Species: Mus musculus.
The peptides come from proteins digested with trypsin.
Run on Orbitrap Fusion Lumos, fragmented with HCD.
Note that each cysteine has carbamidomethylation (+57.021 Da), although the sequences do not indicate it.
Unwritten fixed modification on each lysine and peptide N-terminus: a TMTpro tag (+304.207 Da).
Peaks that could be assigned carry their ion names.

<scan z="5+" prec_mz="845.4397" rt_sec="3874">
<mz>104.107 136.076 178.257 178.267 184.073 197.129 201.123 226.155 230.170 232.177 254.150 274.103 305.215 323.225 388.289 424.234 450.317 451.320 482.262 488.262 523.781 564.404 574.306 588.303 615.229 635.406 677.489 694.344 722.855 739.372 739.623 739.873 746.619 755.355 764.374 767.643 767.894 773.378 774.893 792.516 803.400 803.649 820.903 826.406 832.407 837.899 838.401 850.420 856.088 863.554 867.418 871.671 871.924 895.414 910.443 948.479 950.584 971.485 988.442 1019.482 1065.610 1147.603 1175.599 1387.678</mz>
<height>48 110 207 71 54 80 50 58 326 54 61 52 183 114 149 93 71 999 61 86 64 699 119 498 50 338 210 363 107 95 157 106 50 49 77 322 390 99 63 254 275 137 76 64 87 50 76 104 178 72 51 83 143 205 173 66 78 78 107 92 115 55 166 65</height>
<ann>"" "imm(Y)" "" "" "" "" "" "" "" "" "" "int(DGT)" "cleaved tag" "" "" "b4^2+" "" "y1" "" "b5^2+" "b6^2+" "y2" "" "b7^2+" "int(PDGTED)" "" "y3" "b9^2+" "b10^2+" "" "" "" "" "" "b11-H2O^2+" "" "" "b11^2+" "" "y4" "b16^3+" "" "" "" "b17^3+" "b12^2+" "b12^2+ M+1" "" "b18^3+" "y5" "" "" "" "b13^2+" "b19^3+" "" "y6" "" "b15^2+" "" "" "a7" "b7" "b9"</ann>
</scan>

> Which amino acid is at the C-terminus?
K, that is, lysine.

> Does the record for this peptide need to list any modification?
Yes, specifically oxidation on M21.

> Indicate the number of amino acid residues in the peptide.
Its length is 30 residues.

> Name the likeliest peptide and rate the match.
1. QREEQAEPDGTEDADKSAYLM(+15.99)GLNSADLLK: 0.99

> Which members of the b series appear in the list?
b4, b5, b6, b7, b9, b10, b11, b12, b13, b15, b16, b17, b18 and b19.

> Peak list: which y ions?
y1, y2, y3, y4, y5 and y6.

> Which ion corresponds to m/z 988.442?
For m/z 988.442, the assignment is b15^2+: the first 15 residues (QREEQAEPDGTEDAD), charge 2+.

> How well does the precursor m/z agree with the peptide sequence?
Calculated m/z 845.4377 implies an error of +2.4 ppm.